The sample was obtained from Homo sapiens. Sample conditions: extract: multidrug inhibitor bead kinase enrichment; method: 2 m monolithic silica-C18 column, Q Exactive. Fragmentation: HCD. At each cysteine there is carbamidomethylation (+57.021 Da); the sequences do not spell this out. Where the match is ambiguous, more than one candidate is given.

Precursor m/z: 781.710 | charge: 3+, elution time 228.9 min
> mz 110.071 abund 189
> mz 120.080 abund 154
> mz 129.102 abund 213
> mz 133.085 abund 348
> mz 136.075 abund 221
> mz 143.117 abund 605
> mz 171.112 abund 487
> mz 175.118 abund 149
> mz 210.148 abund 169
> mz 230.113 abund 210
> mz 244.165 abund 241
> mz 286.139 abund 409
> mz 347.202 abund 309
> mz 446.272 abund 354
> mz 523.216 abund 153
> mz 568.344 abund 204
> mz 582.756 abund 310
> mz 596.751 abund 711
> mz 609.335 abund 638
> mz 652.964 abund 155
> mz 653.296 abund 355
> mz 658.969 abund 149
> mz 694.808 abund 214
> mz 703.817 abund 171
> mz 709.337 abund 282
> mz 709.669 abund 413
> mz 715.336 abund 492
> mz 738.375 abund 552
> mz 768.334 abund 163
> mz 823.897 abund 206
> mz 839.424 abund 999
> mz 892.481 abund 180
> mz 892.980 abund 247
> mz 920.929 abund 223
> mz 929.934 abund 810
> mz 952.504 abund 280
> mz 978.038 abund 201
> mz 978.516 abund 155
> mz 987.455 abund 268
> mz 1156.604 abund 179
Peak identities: y1+ +R (175.118) | y3+ +AT (347.202) | y4+ +V (446.272) | y5+ +Y (609.335) | y6+ +E (738.375) | y7+ +T (839.424) | y8+ +L (952.504) | y10+ +GF (1156.604) | y14++ (823.897) | y16++ +PD (929.934) | y17++ +D (987.455) | y19+++ +VA (715.336) | y16-H2O++ (920.929) | int(VA-CO) (143.117) | int(VA) (171.112) | int(VAD) (286.139) | H immonium (110.071) | F immonium (120.080) | Y immonium (136.075)
Top hit: [+43.0058]-RVADPDHDHTGFLTEYVATR
Certainty: 99%
Calculated mass: 2342.1040 Da
Explained intensity: 59%
Protein's organism: Homo sapiens
Precursor neutral mass: 2342.108 Da
Residues the ladder does not order: V2-A3, P5-D6, H7-T10, G11-F12, A18-T19